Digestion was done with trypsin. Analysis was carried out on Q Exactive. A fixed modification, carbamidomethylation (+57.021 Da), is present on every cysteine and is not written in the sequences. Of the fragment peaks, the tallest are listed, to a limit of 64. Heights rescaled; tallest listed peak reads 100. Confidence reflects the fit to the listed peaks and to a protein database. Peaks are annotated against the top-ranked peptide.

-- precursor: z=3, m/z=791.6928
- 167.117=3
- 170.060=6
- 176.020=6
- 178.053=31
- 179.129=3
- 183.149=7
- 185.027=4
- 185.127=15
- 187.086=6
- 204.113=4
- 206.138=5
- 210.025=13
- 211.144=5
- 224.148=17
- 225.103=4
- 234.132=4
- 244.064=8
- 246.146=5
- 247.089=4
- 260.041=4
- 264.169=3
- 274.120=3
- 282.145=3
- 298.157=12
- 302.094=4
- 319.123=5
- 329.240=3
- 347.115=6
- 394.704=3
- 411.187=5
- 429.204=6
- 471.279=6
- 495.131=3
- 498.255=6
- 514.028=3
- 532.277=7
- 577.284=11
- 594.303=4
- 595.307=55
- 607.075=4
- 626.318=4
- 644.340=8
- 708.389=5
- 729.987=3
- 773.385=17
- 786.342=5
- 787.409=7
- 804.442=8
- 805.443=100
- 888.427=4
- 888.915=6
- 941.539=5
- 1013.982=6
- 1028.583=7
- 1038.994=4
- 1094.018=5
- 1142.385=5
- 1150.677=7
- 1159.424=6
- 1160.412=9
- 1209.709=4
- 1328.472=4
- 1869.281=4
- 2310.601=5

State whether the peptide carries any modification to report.
Yes, it is modified: a heavy SILAC label on K4, a heavy SILAC label on K12 and a heavy SILAC label on R19.

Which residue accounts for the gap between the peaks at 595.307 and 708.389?
The gap equals 113.082 and corresponds to leucine or isoleucine (L/I), which has a residue mass of 113.084.

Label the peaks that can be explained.
y1 +R[Label:13C(6)15N(4)] (185.127), y4 +PSE (498.255), y5 +P (595.307), y5^2 (298.157), y6 +L (708.389), y7 +P (805.443), y8^2 +K[Label:13C(6)15N(2)] (471.279), y9 +S (1028.583), y17^2 (1013.982), b2 +WC (347.115), y1-18 (167.117), b9-17 (1142.385), b10-17 (1328.472), a2 (319.123), internal-PL-28 (183.149), internal-K[Label:13C(6)15N(2)]S-18 (206.138), internal-PL (211.144), internal-K[Label:13C(6)15N(2)]S (224.148), internal-WS (274.120), internal-PPS (282.145), internal-PPSE (411.187)

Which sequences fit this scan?
1) WCDK[Label:13C(6)15N(2)]SDEDDWSK[Label:13C(6)15N(2)]PLPPSER[Label:13C(6)15N(4)], probability 99%

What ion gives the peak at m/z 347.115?
m/z 347.115 = b2; the first 2 residues (WC), charge 1+.

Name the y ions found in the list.
y1, y4, y5, y6, y7, y8, y9 and y17.

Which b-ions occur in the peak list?
b2.